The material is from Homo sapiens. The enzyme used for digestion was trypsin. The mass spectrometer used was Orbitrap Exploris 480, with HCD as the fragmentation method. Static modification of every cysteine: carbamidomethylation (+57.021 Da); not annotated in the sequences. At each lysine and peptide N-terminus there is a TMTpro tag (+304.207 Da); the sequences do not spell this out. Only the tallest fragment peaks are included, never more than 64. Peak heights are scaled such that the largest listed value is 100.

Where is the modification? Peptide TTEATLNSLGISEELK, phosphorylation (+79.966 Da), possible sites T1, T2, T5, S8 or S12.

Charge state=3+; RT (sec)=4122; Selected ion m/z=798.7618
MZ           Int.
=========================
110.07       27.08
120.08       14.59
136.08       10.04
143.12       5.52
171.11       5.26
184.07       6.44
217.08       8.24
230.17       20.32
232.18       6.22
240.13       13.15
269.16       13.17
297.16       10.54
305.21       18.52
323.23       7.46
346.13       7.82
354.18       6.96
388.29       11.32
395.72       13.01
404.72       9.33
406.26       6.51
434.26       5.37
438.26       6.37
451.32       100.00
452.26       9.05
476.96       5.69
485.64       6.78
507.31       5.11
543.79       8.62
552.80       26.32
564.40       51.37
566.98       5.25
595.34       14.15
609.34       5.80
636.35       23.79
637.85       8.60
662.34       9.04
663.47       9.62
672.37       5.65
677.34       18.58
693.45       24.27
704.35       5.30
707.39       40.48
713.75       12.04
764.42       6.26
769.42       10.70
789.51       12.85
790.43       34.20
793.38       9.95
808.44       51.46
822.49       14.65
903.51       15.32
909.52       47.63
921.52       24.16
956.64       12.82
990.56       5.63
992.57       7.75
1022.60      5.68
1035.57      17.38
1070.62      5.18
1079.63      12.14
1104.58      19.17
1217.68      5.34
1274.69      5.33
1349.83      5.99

When tested against b5 at 808.44, b6 at 921.52 and b7 at 1035.57, the placement at S8 holds and the placement at T5 does not. The modification must be on S8, not on S12, to fit y5 at 909.52, y6 at 1022.60 and y7 at 1079.63. There is a fit between b4 at 707.39, b5 at 808.44 and b6 at 921.52 and S8, and none between b4 at 707.39, b5 at 808.44 and b6 at 921.52 and T2. S8 bears the modification, and the peptide is TTEATLNS[+79.9663]LGISEELK.

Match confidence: high, 99%
Identified fragments: 451.32 (y1), 808.44 (b5), 564.40 (y2), 909.52 (y5), 707.39 (b4), 790.43 (b5-H2O), 693.45 (y3), 921.52 (b6), 636.35 (b3), 1104.58 (b8-H3PO4), 305.21 (cleaved tag), 1035.57 (b7), 903.51 (b6-H2O), 822.49 (y4), 1079.63 (y7), 217.08 (SE internal), 346.13 (SEE internal), 406.26 (b1), 1022.60 (y6), 143.12 (LG-CO internal), 1274.69 (b10-H3PO4), 171.11 (LG internal), 507.31 (b2)